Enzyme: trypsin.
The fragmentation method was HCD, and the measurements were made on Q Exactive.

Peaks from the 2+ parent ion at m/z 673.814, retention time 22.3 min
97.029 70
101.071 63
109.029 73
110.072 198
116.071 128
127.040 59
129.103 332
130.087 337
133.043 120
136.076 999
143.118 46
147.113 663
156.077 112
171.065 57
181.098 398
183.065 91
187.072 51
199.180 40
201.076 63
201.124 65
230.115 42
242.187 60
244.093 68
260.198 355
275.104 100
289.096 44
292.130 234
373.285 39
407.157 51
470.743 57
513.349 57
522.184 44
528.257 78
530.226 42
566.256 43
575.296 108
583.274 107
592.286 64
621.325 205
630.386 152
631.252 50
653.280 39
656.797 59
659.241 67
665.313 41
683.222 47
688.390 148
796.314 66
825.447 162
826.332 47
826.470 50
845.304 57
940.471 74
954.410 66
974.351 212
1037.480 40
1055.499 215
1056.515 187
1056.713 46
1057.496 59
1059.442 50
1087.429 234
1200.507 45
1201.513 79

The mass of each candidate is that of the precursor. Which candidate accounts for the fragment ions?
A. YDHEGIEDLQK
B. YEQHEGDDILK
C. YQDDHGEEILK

YQDDHGEEILK, listed as C.

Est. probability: 0.99
Fragment annotation:
mz,ion
101.071,Q immonium
110.072,H immonium
129.103,y1-H2O
130.087,y1-NH3
136.076,Y immonium
147.113,y1
187.072,int(GE)
242.187,y2-H2O
244.093,int(QD)
260.198,y2
275.104,b2-NH3
292.130,b2
373.285,y3
407.157,b3
470.743,y8²⁺
522.184,b4
528.257,y9²⁺
583.274,y10-H2O²⁺
592.286,y10²⁺
631.252,a5
659.241,b5
665.313,precursor-NH3²⁺
688.390,y6
825.447,y7
845.304,b7
940.471,y8
974.351,b8
1037.480,y9-H2O
1055.499,y9
1059.442,a9
1087.429,b9
1200.507,b10